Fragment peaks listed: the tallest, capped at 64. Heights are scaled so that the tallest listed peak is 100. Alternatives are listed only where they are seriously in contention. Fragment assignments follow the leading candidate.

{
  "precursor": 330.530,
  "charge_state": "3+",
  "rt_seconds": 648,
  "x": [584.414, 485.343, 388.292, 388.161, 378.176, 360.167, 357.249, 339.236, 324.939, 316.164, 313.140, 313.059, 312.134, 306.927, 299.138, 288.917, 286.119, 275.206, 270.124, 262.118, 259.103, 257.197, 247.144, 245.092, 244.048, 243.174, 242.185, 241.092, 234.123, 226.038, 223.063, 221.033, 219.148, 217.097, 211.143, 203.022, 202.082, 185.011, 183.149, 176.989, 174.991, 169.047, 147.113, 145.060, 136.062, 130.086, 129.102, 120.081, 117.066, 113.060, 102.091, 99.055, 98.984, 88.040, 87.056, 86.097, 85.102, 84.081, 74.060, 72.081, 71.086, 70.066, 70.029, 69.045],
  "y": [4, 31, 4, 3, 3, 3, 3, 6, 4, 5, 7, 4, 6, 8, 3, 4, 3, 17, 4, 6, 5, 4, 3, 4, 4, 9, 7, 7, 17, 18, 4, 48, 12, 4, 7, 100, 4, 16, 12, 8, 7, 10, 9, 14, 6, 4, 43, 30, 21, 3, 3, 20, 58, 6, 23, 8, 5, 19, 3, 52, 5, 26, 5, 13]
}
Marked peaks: 70.066 -> P immonium; 72.081 -> V immonium; 74.060 -> y1++; 84.081 -> K-NH3 immonium; 86.097 -> L/I immonium; 87.056 -> N immonium; 117.066 -> a2; 120.081 -> F immonium; 129.102 -> y1-H2O; 130.086 -> y1-NH3; 145.060 -> b2; 147.113 -> y1; 241.092 -> b3-H2O; 243.174 -> y4++; 257.197 -> y2-H2O; 259.103 -> b3; 275.206 -> y2; 339.236 -> PLK internal; 388.161 -> b4-H2O; 388.292 -> y3; 485.343 -> y4; 584.414 -> y5
Shortlist:
- GSNFVPLKK - high, 99%
Molecular formula: C46H76N12O12
Cleavages seen: 7 of 8
Source protein: Transmembrane protein 144 (TMEM144, Q7Z5S9)
Precursor neutral mass: 988.568 Da
Order taken from the database: G1-S2

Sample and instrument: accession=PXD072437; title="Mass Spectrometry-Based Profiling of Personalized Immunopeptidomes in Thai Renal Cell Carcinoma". Sample species: Homo sapiens. Keep in mind that nobody digested this sample with a protease before measuring it. Instrument for these spectra: Q Exactive HF.